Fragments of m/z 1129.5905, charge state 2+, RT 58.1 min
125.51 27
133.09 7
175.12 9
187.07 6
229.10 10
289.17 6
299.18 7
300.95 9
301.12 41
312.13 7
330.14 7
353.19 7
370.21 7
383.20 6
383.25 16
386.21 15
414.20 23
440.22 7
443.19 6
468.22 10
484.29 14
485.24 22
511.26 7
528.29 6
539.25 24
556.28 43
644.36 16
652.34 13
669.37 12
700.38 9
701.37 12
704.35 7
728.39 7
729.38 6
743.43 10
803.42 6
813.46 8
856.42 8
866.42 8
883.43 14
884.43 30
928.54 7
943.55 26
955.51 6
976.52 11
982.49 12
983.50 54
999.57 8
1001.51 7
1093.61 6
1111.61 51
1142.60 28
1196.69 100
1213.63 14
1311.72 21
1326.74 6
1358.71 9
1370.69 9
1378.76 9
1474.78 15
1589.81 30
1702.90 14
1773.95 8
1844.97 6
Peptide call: DANIAAIDYDPGVSIVNQLNR
Match confidence: confident
Alternatives: none close
PTMs: none
Calculated monoisotopic mass: 2257.1339 Da
Precursor error: +14.4 ppm
Share of listed intensity explained: 48%
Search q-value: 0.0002
Precursor neutral mass: 2257.166 Da
Residues whose order the peaks leave open: D1-A2, P11-V13, S14-I15, N17-L19
Annotated peaks:
175.12: y(1)
187.07: b(2)
289.17: y(2)
299.18: int ANI
301.12: b(3)
370.21: int ANIA
386.21: a(4)
414.20: b(4)
468.22: b(5)-NH3
528.29: a(6)
539.25: b(6)-NH3
556.28: b(6)
644.36: y(5)
652.34: b(7)-NH3
669.37: b(7)
729.38: y(13)-NH3²⁺
743.43: y(6)
943.55: y(8)
1196.69: y(11)
1311.72: y(12)
1474.78: y(13)
1589.81: y(14)
1702.90: y(15)
1773.95: y(16)
1844.97: y(17)

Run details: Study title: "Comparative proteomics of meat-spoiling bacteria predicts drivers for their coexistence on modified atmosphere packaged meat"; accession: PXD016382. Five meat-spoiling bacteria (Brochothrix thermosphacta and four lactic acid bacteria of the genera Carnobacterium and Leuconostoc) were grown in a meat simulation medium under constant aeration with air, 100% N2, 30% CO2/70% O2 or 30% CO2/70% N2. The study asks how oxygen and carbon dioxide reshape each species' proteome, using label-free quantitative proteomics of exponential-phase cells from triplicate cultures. Recorded for this sample: material: bacterial cells; medium: meat simulation medium; time: exponential growth phase. The peptides result from digestion with trypsin. Fragmentation was carried out by HCD, with Q Exactive HF-X as the instrument.